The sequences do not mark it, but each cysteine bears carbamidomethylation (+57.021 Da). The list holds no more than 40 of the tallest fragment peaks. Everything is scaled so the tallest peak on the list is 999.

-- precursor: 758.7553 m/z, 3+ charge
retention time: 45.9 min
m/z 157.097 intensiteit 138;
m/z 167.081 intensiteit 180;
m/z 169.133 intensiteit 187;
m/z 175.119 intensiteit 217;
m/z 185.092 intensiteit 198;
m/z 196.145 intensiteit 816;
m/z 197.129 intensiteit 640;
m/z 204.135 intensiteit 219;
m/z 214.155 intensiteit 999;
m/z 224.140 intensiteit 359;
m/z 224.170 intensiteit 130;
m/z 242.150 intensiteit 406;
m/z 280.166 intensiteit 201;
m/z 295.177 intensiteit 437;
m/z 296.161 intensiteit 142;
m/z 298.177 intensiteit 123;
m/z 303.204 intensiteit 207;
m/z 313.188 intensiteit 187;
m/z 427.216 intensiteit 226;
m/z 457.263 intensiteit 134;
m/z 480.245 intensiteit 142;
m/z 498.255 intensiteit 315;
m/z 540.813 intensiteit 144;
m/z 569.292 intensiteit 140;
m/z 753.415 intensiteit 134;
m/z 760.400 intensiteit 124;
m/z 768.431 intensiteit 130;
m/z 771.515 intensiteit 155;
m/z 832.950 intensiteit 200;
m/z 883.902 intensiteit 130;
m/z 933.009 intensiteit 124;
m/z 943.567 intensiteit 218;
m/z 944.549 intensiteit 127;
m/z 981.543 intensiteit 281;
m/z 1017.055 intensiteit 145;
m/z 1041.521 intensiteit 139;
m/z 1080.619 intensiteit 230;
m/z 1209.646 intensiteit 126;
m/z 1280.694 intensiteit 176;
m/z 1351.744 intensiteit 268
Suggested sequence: no peptide assigned

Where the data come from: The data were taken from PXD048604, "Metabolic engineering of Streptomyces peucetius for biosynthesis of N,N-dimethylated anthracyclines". Sample from Streptomyces peucetius subsp. caesius. Proteolytic enzyme: trypsin. Acquired on Q Exactive HF with HCD.